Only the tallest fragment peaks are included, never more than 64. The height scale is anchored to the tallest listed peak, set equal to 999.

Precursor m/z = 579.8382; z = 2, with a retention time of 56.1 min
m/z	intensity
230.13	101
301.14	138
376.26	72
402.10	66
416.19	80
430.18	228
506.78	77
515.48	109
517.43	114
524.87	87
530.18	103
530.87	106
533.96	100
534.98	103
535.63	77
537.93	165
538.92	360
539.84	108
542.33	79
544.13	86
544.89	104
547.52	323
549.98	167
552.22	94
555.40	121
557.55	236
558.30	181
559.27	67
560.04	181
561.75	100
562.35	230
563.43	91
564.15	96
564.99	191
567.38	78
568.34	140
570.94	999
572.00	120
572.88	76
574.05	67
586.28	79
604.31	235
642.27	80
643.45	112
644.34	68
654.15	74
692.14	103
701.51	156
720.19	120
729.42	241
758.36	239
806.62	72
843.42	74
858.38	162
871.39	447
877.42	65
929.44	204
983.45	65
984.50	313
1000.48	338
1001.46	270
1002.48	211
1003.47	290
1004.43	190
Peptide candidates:
1. (tmt)-AESSPGLLR (confidence 99%)
Elemental formula: C47[13C]4H88N13[15N]O16
Monoisotopic mass: 1157.6607 Da
Error: +1.0 ppm
Bonds covered: 7 of 8
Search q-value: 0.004
Source protein: Retinoic acid-induced protein 1 (Rai1, Q61818)
Protein positions: 1239-1247
Taxon: Mus musculus
Residues whose order the peaks leave open: P5-G6
Peak labels:
ion	m/z
b1	301.14
a2	402.10
b2	430.18
y5	555.40
parent-H2O²⁺	570.94
b4-H2O	586.28
b4	604.31
y6	642.27
y7	729.42
b6	758.36
a7	843.42
y8	858.38
b7	871.39
b8	984.50

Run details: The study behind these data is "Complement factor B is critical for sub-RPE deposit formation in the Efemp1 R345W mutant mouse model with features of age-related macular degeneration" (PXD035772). Organism(s): Mus musculus. Digested with trypsin. Which instrument and fragmentation? Orbitrap Fusion Lumos and CID. Fragment m/z values are accurate only to about 0.5.